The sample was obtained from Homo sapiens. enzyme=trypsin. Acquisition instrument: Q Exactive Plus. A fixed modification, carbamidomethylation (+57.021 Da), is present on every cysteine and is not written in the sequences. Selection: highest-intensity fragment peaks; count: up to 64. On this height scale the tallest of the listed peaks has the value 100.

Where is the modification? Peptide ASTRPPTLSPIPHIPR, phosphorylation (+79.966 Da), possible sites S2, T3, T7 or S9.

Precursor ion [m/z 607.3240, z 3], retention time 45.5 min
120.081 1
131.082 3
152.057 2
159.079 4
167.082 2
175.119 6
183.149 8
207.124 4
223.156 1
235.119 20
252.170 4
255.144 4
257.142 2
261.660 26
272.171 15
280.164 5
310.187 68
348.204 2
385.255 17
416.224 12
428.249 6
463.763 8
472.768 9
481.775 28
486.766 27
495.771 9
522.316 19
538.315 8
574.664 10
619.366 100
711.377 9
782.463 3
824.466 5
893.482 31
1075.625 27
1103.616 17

The modification is located at S9, i.e. ASTRPPTLS(+79.97)PIPHIPR. Looking at b7 at 711.377 and b8 at 824.466, the match is with S9, not with T7. Evidence: b4 at 416.224, b7 at 711.377 and b8 at 824.466. Fits S9. Does not fit T3. Agreement with b4 at 416.224, b7 at 711.377 and b8 at 824.466 is found for S9 but not for S2.

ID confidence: 99%
Marked peaks: y1 (175.119), y2 (272.171), y3 (385.255), y4 (522.316), y4²⁺ (261.660), y5 (619.366), y5²⁺ (310.187), b2 (159.079), b4 (416.224), b5²⁺ (257.142), b7 (711.377), b8 (824.466), y2-NH3 (255.144), y14-H3PO4²⁺ (782.463), b9-H3PO4 (893.482), b10-H3PO4²⁺ (495.771), b11-H3PO4 (1103.616), a2 (131.082), precursor-H3PO4³⁺ (574.664), int PH-CO (207.124), int PH (235.119), int IPH (348.204)